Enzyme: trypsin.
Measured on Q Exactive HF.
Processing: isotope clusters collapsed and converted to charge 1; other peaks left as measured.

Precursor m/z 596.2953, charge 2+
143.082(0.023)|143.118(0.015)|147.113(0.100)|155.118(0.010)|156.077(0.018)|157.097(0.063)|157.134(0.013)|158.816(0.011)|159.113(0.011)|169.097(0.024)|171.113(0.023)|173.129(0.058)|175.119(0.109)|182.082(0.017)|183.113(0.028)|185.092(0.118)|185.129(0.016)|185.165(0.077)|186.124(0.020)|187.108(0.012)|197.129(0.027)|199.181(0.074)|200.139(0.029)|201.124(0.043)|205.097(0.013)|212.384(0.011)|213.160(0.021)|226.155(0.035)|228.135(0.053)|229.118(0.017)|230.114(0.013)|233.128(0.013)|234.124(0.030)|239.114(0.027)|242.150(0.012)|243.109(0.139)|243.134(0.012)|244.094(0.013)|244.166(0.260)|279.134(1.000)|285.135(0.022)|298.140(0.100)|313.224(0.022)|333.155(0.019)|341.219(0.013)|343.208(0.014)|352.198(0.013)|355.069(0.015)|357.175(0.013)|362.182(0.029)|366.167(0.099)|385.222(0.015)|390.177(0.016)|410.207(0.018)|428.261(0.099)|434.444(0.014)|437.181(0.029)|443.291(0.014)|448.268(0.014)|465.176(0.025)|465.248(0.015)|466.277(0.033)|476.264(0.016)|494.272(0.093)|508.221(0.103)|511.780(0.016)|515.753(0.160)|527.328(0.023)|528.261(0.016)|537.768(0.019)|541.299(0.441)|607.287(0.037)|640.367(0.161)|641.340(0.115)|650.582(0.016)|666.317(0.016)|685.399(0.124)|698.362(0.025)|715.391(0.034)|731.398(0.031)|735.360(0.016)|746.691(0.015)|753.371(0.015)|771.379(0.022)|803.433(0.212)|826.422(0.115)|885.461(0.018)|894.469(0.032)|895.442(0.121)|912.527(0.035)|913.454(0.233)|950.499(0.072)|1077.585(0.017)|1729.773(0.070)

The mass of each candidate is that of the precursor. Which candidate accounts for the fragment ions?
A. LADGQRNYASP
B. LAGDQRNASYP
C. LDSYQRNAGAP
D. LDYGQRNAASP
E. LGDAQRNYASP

B, namely LAGDQRNASYP. Totals of matched b and y ions: 3 for A, 8 for B, 2 for C, 1 for D and 3 for E.

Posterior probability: 90%
Fragment matches: {"y(2)": 279.134, "y(3)": 366.167, "b(2)": 185.129, "b(3)": 242.150, "b(4)": 357.175, "b(6)": 641.340, "b(8)": 826.422, "b(9)": 913.454, "b(9)-H2O": 895.442, "a(2)": 157.134, "a(9)": 885.461, "AGD internal": 244.094}